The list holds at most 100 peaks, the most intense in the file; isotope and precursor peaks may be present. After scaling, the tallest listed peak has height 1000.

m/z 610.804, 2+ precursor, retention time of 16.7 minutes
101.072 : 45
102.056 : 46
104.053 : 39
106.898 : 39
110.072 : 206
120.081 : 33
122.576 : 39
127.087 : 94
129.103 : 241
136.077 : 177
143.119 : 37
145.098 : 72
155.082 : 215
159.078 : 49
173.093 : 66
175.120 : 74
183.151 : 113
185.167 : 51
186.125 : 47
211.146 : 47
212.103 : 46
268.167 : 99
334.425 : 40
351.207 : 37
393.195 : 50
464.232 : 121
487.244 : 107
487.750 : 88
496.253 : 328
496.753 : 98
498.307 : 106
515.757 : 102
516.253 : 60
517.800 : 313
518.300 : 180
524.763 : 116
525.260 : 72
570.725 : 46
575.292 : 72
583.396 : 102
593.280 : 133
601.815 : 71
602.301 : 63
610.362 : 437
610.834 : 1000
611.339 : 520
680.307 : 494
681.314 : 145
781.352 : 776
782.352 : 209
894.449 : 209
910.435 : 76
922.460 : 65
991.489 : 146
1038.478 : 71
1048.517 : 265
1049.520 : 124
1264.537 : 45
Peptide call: ATGPLTSEAMSR 0.99
PTMs: none
Formula: C49H85N15O19S
Monoisotopic mass: 1219.5867 Da
Source protein: Methylenetetrahydrofolate--tRNA-(uracil-5-)-methyltransferase TrmFO (trmFO, A0A1M6EXW7)
Neutral mass: 1219.593 Da
Peptide ends: one end was not made by the enzyme
Stretches of unproven order: M10-S11
Fragment matches: 175.120 [y1] | 393.195 [y3] | 464.232 [y4] | 593.280 [y5] | 680.307 [y6] | 781.352 [y7] | 894.449 [y8] | 991.489 [y9] | 496.253 [y9 2+] | 1048.517 [y10] | 524.763 [y10 2+] | 575.292 [y11 2+] | 173.093 [b2] | 487.244 [y9-H2O 2+] | 515.757 [y10-H2O 2+] | 155.082 [b2-H2O] | 212.103 [b3-H2O] | 145.098 [a2] | 602.301 [precursor-NH3 2+] | 159.078 [int(TG)] | 183.151 [int(PL-CO)] | 211.146 [int(PL)] | 268.167 [int(GPL)] | 102.056 [Imm-E] | 104.053 [Imm-M] | 487.750 [y9-H2O 2+ isotope] | 496.753 [y9 2+ isotope] | 525.260 [y10 2+ isotope] | 681.314 [y6 isotope] | 782.352 [y7 isotope] | 1049.520 [y10 isotope]

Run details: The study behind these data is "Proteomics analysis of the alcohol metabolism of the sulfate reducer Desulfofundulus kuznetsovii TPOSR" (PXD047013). Material from Desulfofundulus sp. TPOSR was analysed. Recorded for this sample: strain: TPOSR (DSM 110707); genome: GCF_011393055.1; material: cells; treatment: methanol (20 mM) as electron donor; time: mid-exponential phase. Protease for the digest: trypsin. Acquisition details: instrument Orbitrap Exploris 480, fragmentation HCD.